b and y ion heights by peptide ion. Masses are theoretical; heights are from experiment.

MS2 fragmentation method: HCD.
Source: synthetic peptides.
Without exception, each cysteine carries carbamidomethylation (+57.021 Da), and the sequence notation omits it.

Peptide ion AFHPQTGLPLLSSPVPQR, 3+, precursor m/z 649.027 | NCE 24
175.119 21 y1
200.619 12 y3 2+
298.679 179 y5 2+
303.178 4 y2
342.195 78 y6 2+
356.172 30 b3
370.180 5 b7 2+
385.711 12 y7 2+
400.230 205 y3
426.722 53 b8 2+
442.253 16 y8 2+
475.248 395 b9 2+
499.299 33 y4
531.790 227 b10 2+
547.322 122 y10 2+
581.283 6 b5
588.332 220 b11 2+
596.352 999 y5
631.848 87 b12 2+
675.364 16 b13 2+
682.331 7 b6
683.383 249 y6
723.891 7 b14 2+
739.352 26 b7
770.416 561 y7
773.425 11 b15 2+
795.454 7 y15 2+
852.436 456 b8
883.500 115 y8
949.489 7 b9
996.584 20 y9
1062.573 430 b10
1093.636 22 y10
1175.657 69 b11
1262.689 22 b12
1349.721 30 b13
1545.842 5 b15

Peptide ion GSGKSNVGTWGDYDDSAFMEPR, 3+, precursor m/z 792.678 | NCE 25
145.061 102 b2
175.119 192 y1
272.172 999 y2
330.177 119 b4
401.214 383 y3
532.255 452 y4
573.762 142 b12 2+
630.321 490 b7
655.294 101 b13 2+
679.323 844 y5
687.342 150 b8
750.360 554 y6
788.390 445 b9
794.822 104 y13 2+
837.392 608 y7
952.419 680 y8
974.469 154 b10
1031.490 120 b11
1067.446 890 y9
1146.517 320 b12
1230.510 311 y10
1345.536 277 y11
1402.558 524 y12

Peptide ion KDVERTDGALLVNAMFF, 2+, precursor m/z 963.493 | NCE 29
166.086 175 y1
244.129 102 b2
313.155 349 y2
543.283 120 b10 2+
599.825 218 b11 2+
649.359 320 b12 2+
706.381 324 b13 2+
741.899 999 b14 2+
807.419 723 b15 2+
844.416 120 b7
880.954 609 b16 2+
954.512 345 y8
1085.559 129 b10
1198.643 136 b11
1297.711 190 b12

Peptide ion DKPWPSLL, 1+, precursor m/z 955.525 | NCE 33
132.102 5 y1
244.129 55 b2
245.186 110 y2
332.218 41 y3
341.182 61 b3
429.271 999 y4
527.261 175 b4
615.350 125 y5
624.314 22 b5
711.346 22 b6
712.403 288 y6
824.430 50 b7
840.498 43 y7

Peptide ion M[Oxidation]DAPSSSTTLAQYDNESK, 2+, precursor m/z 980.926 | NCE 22
147.113 32 y1
234.145 86 y2
263.070 538 b2
334.107 999 b3
363.187 28 y3
431.159 21 b4
477.230 106 y4
518.192 63 b5
592.257 177 y5
605.224 74 b6
692.256 52 b7
755.321 334 y6
793.303 44 b8
814.376 818 y15 2+
849.894 335 y16 2+
883.379 348 y7
894.351 57 b9
954.416 593 y8
1007.435 197 b10
1067.500 183 y9
1078.472 126 b11
1168.548 164 y10
1206.531 99 b12
1269.596 140 y11
1356.628 162 y12
1369.594 54 b13
1443.660 142 y13
1484.621 36 b14
1627.745 859 y15
1698.782 31 y16
1727.707 31 b16